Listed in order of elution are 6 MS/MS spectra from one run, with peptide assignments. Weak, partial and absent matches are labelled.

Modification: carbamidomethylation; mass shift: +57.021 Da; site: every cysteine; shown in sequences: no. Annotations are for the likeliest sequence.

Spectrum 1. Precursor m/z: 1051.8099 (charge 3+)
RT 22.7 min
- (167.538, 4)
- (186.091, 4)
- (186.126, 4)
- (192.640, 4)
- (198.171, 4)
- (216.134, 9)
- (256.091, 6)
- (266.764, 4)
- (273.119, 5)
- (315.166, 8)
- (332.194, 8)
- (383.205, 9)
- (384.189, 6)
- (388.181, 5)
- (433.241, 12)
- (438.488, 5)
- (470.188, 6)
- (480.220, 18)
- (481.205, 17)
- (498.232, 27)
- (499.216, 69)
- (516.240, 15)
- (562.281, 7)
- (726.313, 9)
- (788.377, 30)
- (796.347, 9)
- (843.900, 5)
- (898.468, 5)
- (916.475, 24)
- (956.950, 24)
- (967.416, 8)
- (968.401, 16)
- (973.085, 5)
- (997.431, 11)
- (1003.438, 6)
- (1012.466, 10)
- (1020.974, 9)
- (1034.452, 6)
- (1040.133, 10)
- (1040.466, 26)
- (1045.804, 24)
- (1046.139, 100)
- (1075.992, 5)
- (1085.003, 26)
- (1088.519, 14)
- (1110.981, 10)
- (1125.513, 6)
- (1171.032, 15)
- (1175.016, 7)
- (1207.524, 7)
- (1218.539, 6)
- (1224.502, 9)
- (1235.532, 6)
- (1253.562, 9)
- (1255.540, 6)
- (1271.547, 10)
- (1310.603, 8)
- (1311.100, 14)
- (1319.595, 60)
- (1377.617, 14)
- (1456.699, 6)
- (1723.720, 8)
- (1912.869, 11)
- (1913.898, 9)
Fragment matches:
- y3 +QGK, 332.194
- y4 +T, 433.241
- y5 +E, 562.281
- y7 +PE, 788.377
- y8 +K, 916.475
- y10 +GD, 1088.519
- y13 +PRD, 1456.699
- y15++ +ET, 843.900
- y17 +PE, 1912.869
- y17++, 956.950
- y18++ +Q, 1020.974
- y20++ +GA, 1085.003
- y22++ +GD, 1171.032
- y25++ +PAE, 1319.595
- b3 +QGS, 273.119
- b5 +KD, 516.240
- y3-NH3, 315.166
- y8-H2O, 898.468
- y18-NH3++, 1012.466
- y20-H2O++, 1075.992
- y25-H2O++, 1310.603
- b3-NH3, 256.091
- b4-H2O, 383.205
- b4-NH3, 384.189
- b5-H2O, 498.232
- b5-NH3, 499.216
- b8-NH3, 796.347
- b10-H2O, 967.416
- b10-NH3, 968.401
- b13-NH3, 1224.502
- b23-NH3++, 1175.016
- prec-H2O+++, 1045.804
- prec-NH3+++, 1046.139
- int(SK), 216.134
- int(GSKD), 388.181
- int(PAEGD), 470.188
- y25-H2O++ iso1, 1311.100
Assignment: QGSKDPAEGDGAQPEETPRDGDKPEETQGK
Confidence in the match: 99%
PTMs: none | Explained intensity: 74%

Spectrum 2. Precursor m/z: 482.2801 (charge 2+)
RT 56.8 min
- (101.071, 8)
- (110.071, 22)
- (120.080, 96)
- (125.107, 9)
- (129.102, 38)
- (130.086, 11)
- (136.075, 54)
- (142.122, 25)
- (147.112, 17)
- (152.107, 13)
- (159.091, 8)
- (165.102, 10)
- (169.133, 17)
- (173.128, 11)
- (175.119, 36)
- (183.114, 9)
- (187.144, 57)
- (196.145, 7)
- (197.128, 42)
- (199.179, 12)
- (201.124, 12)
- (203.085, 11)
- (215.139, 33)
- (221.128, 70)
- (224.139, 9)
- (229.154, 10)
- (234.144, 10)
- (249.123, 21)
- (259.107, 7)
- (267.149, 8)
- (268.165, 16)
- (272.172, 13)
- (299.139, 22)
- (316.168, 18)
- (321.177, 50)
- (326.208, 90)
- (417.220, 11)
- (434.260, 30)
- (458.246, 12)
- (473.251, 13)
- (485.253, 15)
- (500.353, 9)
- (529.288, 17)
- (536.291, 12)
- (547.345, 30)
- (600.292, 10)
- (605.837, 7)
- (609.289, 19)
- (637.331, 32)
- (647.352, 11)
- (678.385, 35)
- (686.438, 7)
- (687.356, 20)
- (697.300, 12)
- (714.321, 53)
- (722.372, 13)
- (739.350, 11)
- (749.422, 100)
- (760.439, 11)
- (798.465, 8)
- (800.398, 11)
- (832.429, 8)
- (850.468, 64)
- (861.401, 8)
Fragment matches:
- y1 +K, 147.112
- y2 +S, 234.144
- y3 +S, 321.177
- y4 +I, 434.260
- y5 +L, 547.345
- y6 +M, 678.385
- y7 +A, 749.422
- y8 +T, 850.468
- b2 +LT, 215.139
- b4 +AM, 417.220
- y1-H2O, 129.102
- y1-NH3, 130.086
- b2-H2O, 197.128
- b3-H2O, 268.165
- a2, 187.144
- int(AML), 316.168
Assignment: LTAMLISSK
Confidence in the match: 99%
PTMs: none | Explained intensity: 38%

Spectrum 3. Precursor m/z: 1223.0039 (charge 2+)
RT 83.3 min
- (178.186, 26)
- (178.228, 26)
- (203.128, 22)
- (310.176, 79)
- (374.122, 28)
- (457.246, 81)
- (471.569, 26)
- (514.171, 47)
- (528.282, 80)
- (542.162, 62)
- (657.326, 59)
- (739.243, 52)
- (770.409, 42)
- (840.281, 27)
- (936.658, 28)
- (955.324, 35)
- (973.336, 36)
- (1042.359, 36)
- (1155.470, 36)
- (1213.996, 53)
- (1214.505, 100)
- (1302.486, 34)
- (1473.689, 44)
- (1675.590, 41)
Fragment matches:
- y2 +YK, 310.176
- y3 +F, 457.246
- y4 +A, 528.282
- y5 +E, 657.326
- y6 +I, 770.409
- b4, 542.162
- b8, 973.336
- b11 +SLE, 1302.486
- b14 +DEE, 1675.590
- b6-H2O, 739.243
- b8-H2O, 955.324
- b9-H2O, 1042.359
- a4, 514.171
- prec-H2O++, 1213.996
- prec-NH3++, 1214.505
- int(EDE), 374.122
Assignment: ECDHSQTDSLEDEEIEAFYK
Confidence in the match: 90%
PTMs: only the fixed ones | Explained intensity: 79%

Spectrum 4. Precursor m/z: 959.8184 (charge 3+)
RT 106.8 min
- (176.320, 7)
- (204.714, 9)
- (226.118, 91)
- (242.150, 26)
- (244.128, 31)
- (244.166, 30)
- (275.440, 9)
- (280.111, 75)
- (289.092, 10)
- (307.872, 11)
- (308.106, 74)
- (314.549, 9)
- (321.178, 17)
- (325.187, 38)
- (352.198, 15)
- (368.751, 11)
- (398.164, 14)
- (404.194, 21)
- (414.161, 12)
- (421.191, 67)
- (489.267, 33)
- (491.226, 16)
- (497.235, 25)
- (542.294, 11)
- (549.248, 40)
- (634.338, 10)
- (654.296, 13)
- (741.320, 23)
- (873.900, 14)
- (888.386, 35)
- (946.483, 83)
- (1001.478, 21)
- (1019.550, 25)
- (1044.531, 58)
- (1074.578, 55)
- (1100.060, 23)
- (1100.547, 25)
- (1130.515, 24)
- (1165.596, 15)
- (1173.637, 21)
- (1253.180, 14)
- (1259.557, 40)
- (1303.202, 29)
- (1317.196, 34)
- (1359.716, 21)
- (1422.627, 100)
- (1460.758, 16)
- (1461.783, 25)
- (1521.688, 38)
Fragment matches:
- y3 +SSK, 321.178
- y5 +PA, 489.267
- y10, 946.483
- y11 +K, 1074.578
- y12 +V, 1173.637
- y13 +W, 1359.716
- y14 +T, 1460.758
- y20++, 1044.531
- b2 +CF, 308.106
- b3 +L, 421.191
- b4 +Q, 549.248
- y21-NH3++, 1100.060
- a2, 280.111
- int(PDNS), 414.161
Assignment: CFLQLQPDNSTLTWVKPTTASPASSK
Confidence in the match: 90%
PTMs: only the fixed ones | Explained intensity: 40%

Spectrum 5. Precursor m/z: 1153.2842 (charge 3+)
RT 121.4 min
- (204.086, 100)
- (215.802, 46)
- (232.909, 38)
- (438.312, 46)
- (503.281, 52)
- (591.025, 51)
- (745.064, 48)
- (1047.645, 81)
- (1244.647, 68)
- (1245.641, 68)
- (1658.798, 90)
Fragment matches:
- y4, 503.281
- y12, 1244.647
- y16, 1658.798
- b4, 438.312
- b10, 1047.645
- y12 iso1, 1245.641
Assignment: KPVLPALTINPTIAEGPSPTSEGASEANLVDLQK
Confidence in the match: 60%
Competing matches: something unlisted - 40%

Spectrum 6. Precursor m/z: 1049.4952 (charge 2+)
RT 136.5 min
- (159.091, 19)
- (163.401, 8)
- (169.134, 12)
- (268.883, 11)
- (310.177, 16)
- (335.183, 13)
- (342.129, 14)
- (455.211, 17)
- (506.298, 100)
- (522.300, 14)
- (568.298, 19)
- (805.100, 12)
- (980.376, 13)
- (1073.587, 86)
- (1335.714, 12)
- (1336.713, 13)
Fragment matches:
- y2 +YK, 310.177
- y4 +PV, 506.298
- y9, 1073.587
- y11 +YV, 1335.714
- int(PED), 342.129
- int(PEDL), 455.211
- int(PEDLL), 568.298
- immonium W, 159.091
- y11 iso1, 1336.713
Assignment: WDGEGSMYVPEDLLPVYK
Confidence in the match: 60%
Competing matches: something unlisted - 40%

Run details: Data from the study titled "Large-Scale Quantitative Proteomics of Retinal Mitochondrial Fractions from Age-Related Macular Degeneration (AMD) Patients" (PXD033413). The sample was obtained from Homo sapiens. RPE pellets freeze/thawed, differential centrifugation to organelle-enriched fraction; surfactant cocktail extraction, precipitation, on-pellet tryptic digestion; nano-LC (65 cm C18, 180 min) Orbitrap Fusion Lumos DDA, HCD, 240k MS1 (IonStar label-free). Conditions of this sample: material: retinal pigment epithelium, organelle-enriched fraction; clinical group: no AMD (Minnesota Grading System stage 1). Digestion of the proteins employed trypsin. The instrument used was Orbitrap Fusion Lumos.